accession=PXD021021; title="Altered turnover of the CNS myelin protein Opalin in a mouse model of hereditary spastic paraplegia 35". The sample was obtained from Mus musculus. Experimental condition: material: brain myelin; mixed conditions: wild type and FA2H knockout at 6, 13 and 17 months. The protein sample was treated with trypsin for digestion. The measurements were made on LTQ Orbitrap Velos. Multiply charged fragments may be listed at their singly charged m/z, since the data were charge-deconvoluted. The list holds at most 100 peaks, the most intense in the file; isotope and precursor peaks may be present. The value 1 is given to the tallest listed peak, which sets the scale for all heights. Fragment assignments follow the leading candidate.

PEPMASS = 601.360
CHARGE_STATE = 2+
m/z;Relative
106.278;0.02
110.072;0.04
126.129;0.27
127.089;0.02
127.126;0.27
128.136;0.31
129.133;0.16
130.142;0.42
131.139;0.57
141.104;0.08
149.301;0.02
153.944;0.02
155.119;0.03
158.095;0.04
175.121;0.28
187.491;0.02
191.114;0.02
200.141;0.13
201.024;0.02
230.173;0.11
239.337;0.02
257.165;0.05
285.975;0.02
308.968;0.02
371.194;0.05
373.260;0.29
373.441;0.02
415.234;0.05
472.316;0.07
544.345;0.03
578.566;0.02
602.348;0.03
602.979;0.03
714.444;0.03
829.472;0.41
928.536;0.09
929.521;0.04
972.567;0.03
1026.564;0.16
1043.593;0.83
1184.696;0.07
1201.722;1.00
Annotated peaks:
| m/z | ion |
|---|---|
| 126.129 | reporter ion |
| 127.126 | reporter ion |
| 128.136 | reporter ion |
| 129.133 | reporter ion |
| 130.142 | reporter ion |
| 131.139 | reporter ion |
| 158.095 | y1-NH3 |
| 175.121 | y1 |
| 230.173 | cleaved tag |
| 257.165 | y2-NH3 |
| 373.260 | y3 |
| 415.234 | b5++ |
| 472.316 | b2 |
| 544.345 | y7++ |
| 714.444 | b4 |
| 829.472 | b5 |
| 928.536 | b6 |
| 1201.722 | precursor |
Matches: {"NK(tmt)ELDVVR": "99%"}
Theoretical neutral mass: 1200.7029 Da
Bond coverage: 6 of 7
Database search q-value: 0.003
Protein match: Formin-like protein 2 (Fmnl2, A2APV2)
Residues: 431-438
Taxon: Mus musculus
Neutral mass: 1200.705 Da